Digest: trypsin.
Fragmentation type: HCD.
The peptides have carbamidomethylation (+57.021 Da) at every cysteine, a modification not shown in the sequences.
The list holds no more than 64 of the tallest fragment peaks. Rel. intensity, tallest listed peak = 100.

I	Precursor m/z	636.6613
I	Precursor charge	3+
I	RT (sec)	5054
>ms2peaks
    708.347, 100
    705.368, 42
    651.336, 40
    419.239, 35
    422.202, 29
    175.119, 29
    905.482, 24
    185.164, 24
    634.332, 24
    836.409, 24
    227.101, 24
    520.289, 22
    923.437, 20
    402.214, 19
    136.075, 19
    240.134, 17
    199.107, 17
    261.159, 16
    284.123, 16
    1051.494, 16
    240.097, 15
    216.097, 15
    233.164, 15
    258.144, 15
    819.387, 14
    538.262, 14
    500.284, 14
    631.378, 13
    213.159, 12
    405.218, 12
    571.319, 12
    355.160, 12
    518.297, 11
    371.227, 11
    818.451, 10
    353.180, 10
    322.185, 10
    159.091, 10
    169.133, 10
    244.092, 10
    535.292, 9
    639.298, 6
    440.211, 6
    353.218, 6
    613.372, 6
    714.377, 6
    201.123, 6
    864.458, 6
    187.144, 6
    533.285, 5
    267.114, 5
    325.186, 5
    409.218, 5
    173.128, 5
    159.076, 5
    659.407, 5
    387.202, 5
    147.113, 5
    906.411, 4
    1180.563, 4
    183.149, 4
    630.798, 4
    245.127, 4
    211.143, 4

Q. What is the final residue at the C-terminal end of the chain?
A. It is arginine (R).

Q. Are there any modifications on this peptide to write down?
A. No.

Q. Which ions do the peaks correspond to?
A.
175.119  y1 +R
322.185  y2 +F
419.239  y3 +P
520.289  y4 +T
708.347  y6 +GM
836.409  y7 +Q
923.437  y8 +S
1051.494  y10 +GA
639.298  y12^2 +PE
258.144  b2 +EK
405.218  b3 +F
518.297  b4 +I
631.378  b5 +L
402.214  y3-NH3
819.387  y7-NH3
906.411  y8-NH3
240.134  b2-H2O
387.202  b3-H2O
500.284  b4-H2O
613.372  b5-H2O
159.076  internal AS
183.149  internal LP-CO
199.107  internal TP
211.143  internal LP
216.097  internal SQ
227.101  internal PE
233.164  internal FI-CO
245.127  internal PF
261.159  internal FI
284.123  internal PEG
355.160  internal PEGA

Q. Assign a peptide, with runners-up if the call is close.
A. EKFILPEGASQGMTPFR
Certainty: confident, 99%
Competing matches: nothing close

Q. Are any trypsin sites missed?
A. Cleavage did not occur after K2; the total is 1.

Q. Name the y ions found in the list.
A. y1, y2, y3, y4, y6, y7, y8, y10 and y12.

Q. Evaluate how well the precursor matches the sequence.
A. The theoretical value, m/z 636.6610, yields a relative error of +0.5 ppm.